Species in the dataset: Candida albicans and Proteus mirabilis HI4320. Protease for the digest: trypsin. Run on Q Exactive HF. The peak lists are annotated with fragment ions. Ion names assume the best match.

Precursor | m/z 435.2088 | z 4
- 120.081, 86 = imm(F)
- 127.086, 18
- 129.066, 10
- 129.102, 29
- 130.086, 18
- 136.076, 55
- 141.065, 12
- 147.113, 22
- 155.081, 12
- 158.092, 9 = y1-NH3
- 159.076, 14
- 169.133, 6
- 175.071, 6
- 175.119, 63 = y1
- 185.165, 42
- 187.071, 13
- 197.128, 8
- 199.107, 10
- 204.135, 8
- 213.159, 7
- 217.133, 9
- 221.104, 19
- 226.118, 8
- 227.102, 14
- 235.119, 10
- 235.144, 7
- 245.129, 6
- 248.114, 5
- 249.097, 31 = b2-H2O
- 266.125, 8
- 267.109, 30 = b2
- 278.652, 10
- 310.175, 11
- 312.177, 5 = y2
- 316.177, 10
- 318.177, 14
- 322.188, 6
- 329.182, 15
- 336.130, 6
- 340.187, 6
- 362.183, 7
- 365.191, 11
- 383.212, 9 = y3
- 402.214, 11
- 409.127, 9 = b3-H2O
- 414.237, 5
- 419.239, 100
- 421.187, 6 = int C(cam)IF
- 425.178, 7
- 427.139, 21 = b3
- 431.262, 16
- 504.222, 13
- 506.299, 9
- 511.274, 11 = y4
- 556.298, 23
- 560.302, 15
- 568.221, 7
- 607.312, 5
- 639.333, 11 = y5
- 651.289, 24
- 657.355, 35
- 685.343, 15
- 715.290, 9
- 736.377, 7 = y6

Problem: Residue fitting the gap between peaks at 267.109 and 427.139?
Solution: Difference 160.030, in line with cysteine (C) with carbamidomethylation (residue mass 160.031).

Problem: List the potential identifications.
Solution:
- EHC(cam)IFLDSPQQAHR, confident
Likely interfering peptide: VIPELNGK [z=2] - y1 147.113, y2 204.135, b2 213.159, y3 318.177, y4 431.262, y5 560.302, y6 657.355